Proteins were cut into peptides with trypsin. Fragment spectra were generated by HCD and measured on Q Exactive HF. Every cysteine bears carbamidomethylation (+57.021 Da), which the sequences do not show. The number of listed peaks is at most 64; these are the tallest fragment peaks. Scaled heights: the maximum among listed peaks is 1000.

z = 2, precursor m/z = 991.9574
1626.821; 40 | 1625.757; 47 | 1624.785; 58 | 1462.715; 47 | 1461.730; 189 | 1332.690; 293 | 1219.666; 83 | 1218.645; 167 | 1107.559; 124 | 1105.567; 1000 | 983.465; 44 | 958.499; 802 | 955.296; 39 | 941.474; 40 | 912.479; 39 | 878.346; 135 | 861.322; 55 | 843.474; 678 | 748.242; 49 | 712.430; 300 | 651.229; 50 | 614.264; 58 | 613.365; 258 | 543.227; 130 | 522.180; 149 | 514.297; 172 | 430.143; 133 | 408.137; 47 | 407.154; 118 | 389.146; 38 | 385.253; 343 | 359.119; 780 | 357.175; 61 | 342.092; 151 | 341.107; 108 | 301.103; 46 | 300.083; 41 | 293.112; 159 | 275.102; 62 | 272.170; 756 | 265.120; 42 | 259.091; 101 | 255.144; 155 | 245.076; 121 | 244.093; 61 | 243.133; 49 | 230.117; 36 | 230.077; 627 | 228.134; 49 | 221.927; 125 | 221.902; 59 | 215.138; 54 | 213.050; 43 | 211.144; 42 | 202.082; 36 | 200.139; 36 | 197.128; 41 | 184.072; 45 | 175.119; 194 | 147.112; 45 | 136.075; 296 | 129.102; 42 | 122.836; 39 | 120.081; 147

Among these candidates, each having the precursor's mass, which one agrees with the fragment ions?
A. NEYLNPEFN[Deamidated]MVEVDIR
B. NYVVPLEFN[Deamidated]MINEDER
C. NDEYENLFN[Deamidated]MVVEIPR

C fits best. Per candidate, the matched b and y ions number 3 for A, 1 for B and 18 for C.

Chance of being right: 99%
Fragment ions: 120.08 (immonium F), 136.08 (immonium Y), 175.12 (y1), 200.14 (int(NL-28)), 202.08 (a2), 211.14 (int(IP)), 213.05 (b2-17), 215.14 (int(EI-28)), 228.13 (int(NL)), 230.08 (b2), 243.13 (int(EI)), 244.09 (int(EN)), 245.08 (int(DE)), 255.14 (y2-17), 265.12 (int(EY-28)), 272.17 (y2), 275.10 (int(EY-18)), 293.11 (int(EY)), 341.11 (b3-18), 342.09 (b3-17), 357.18 (int(ENL)), 359.12 (b3), 385.25 (y3), 389.15 (int(YEN-18)), 407.15 (int(YEN)), 408.14 (int(DEY)), 514.30 (y4), 522.18 (b4), 613.37 (y5), 651.23 (b5), 712.43 (y6), 748.24 (b6-17), 843.47 (y7), 861.32 (b7-17), 878.35 (b7), 941.47 (y8-17), 958.50 (y8), 1105.57 (y9), 1218.65 (y10), 1332.69 (y11), 1461.73 (y12), 1624.79 (y13)